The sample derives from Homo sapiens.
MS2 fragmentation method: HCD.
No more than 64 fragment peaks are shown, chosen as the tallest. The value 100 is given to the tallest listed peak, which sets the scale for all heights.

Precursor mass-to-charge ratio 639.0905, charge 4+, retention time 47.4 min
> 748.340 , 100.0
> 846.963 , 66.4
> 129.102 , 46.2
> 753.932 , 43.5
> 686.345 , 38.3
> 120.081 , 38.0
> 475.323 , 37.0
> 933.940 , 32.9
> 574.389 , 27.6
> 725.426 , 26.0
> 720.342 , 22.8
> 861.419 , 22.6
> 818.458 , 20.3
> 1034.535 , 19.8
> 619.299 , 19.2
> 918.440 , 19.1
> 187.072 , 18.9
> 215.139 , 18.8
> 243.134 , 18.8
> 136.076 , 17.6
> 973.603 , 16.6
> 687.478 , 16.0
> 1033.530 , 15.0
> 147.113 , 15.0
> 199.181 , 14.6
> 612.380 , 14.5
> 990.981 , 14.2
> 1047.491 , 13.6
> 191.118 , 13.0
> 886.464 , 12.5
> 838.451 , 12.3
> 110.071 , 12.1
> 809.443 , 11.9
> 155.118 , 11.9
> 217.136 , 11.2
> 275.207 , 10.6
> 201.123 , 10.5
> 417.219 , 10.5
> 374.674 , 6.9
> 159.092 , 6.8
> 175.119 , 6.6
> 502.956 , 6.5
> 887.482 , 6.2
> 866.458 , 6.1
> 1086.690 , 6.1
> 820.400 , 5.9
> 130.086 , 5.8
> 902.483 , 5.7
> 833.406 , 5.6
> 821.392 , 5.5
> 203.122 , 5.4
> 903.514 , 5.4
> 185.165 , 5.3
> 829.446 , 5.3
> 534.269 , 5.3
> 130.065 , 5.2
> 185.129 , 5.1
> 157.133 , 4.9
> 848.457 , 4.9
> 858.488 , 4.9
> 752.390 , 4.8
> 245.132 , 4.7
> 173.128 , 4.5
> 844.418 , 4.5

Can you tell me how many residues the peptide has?
Residue count: 22.

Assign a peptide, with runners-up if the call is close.
FRWEELGEGPEHLTGQLVSLKK
Assignment confidence: very strong, 99%

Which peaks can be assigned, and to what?
748.340 → b5
846.963 → y16++
129.102 → y1-H2O
753.932 → y14++
120.081 → immonium F
475.323 → y4
933.940 → b16++
574.389 → y5
725.426 → y13++
720.342 → a5
861.419 → b6
818.458 → y15++
619.299 → b4
918.440 → b7
187.072 → GE internal
215.139 → LT internal
243.134 → EL internal
973.603 → y9
687.478 → y6
147.113 → y1
612.380 → y11++
1047.491 → b8
838.451 → y16-NH3++
110.071 → immonium H
809.443 → y15-H2O++
275.207 → y2
201.123 → SL internal
374.674 → b5++
159.092 → immonium W
502.956 → y14+++
1086.690 → y10
130.086 → y1-NH3
903.514 → y17++
173.128 → SL-CO internal

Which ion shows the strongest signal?
m/z 748.340 is identified as b5, representing the first 5 residues (FRWEE), charge 1+.